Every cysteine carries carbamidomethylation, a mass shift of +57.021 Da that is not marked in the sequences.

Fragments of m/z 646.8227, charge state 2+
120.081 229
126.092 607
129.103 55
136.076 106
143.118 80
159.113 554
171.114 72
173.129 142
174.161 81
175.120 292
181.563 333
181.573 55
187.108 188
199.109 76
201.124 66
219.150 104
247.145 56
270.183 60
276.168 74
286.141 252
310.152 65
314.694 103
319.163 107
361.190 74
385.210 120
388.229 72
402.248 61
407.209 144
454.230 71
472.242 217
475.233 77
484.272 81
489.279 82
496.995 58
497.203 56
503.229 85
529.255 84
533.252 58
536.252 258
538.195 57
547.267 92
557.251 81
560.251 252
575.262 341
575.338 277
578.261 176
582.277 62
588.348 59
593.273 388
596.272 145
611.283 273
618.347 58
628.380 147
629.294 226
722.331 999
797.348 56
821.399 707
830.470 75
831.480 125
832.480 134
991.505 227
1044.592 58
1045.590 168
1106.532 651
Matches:
  SVDK(+42.01)VWEMTR: almost certain, 99%
Mods: acetylation on K4
Intensity explained: 46%
Protein match: Multifunctional protein URA2 (URA2, P07259)
Taxon: Saccharomyces cerevisiae
Neutral mass: 1291.631 Da
Annotated peaks: 126.092 = imm(K(ac)-NH3) | 143.118 = imm(K(ac)) | 159.113 = a2 | 175.120 = y1 | 187.108 = b2 | 276.168 = y2 | 385.210 = internal-VDK(+42.01) | 407.209 = y3 | 454.230 = b4-H2O | 472.242 = b4 | 536.252 = y4 | 722.331 = y5 | 821.399 = y6 | 991.505 = y7 | 1106.532 = y8

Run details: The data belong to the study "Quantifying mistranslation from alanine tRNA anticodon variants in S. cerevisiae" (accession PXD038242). In terms of species, the sample is from Saccharomyces cerevisiae. Experimental condition: material: cells; medium: medium lacking leucine and uracil. Proteins were cut into peptides with trypsin. Acquired on Orbitrap Eclipse with HCD.